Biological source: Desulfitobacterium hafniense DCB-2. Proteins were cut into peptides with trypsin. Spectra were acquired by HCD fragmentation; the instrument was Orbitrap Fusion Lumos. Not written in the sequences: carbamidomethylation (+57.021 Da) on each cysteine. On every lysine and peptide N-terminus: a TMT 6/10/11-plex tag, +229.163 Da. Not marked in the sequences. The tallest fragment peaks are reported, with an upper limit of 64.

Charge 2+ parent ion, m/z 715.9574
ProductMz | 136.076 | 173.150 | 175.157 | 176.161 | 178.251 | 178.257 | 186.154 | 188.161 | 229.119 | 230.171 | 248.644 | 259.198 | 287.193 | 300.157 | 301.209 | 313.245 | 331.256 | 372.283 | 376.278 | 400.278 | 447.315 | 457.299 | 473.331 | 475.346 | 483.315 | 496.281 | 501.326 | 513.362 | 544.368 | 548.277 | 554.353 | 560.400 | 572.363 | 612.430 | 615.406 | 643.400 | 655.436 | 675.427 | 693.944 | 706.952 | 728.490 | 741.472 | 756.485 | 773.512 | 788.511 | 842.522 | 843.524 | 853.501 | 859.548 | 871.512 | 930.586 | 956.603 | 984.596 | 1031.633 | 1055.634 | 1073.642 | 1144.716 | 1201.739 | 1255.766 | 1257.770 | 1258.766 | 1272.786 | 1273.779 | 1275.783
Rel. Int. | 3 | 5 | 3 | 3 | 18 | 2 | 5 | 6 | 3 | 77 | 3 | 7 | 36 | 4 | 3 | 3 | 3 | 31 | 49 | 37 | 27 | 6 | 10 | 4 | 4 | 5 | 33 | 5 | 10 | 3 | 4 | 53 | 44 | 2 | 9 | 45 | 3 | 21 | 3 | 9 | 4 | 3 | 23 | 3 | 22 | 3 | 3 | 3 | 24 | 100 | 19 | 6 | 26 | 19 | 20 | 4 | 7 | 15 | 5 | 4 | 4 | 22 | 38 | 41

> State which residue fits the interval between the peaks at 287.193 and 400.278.
The interval measures 113.085 and matches leucine or isoleucine (L/I), residue mass 113.084.

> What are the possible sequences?
GLTAALDLAK (99%)

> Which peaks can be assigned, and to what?
* 229.119 = internal-LD
* 230.171 = intact tag
* 259.198 = a1
* 287.193 = b1
* 300.157 = internal-ALD
* 372.283 = a2
* 376.278 = y1
* 400.278 = b2
* 447.315 = y2
* 473.331 = a3
* 483.315 = b3-18
* 501.326 = b3
* 544.368 = a4
* 554.353 = b4-18
* 560.400 = y3
* 572.363 = b4
* 615.406 = a5
* 643.400 = b5
* 675.427 = y4
* 706.952 = precursor-18^2
* 728.490 = a6
* 756.485 = b6
* 788.511 = y5
* 842.522 = y6-17
* 843.524 = y6-17 13C
* 853.501 = b7-18
* 859.548 = y6
* 871.512 = b7
* 930.586 = y7
* 956.603 = a8
* 984.596 = b8
* 1031.633 = y8
* 1055.634 = b9
* 1144.716 = y9

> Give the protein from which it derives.
FAD dependent oxidoreductase (Dhaf_3145, B8G1B5), residues 124 to 133.

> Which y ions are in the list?
y1, y2, y3, y4, y5, y6, y7, y8 and y9.